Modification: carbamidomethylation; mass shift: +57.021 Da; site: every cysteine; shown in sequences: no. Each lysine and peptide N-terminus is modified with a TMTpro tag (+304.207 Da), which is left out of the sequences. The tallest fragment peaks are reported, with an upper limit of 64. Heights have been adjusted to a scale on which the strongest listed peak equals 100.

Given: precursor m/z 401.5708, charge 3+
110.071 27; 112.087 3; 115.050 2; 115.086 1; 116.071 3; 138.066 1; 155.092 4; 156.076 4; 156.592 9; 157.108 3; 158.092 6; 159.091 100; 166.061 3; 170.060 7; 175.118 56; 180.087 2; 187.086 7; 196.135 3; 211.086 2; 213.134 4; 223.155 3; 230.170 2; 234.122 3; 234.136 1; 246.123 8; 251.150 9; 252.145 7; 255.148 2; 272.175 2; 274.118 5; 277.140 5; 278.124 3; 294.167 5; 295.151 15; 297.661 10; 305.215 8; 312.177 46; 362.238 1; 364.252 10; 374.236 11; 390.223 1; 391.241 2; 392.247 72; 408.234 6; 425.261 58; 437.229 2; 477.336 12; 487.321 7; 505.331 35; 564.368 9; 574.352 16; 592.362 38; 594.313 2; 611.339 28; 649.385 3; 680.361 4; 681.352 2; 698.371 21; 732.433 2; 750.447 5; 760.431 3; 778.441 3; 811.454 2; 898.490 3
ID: SLSWLHR - firm, 99%
PTMs: only the fixed ones
Molecular formula: C49[13C]7H88N14[15N]2O13
Monoisotopic mass: 1201.6892 Da
Precursor mass error: +1.1 ppm
Matched intensity: 88%
Backbone bonds with an ion: 6 of 6
Species: Homo sapiens
Precursor neutral mass: 1201.691 Da
Residues the ladder does not order: none
Peak annotations: y1 175.118; y2 312.177; y2(2+) 156.592; y3 425.261; y3(2+) 213.134; y4 611.339; y5 698.371; y6 811.454; b1 392.247; b2 505.331; b3 592.362; b4 778.441; y1-18 157.108; y1-17 158.092; y2-18 294.167; y2-17 295.151; y3-17 408.234; y4-17 594.313; y4-17(2+) 297.661; y5-18 680.361; b2-18 487.321; b3-18 574.352; b4-18 760.431; a1 364.252; a2 477.336; a3 564.368; a4 750.447; int. LH-28 223.155; int. SW-28 246.123; int. LH 251.150; int. SW 274.118; int. WLH 437.229; imm(H) 110.071; imm(R-17) 112.087; imm(W) 159.091; tag ion 305.215

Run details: Material from Homo sapiens was analysed. Sample conditions: material: cells. The proteins had been digested by trypsin. Fragmentation | HCD.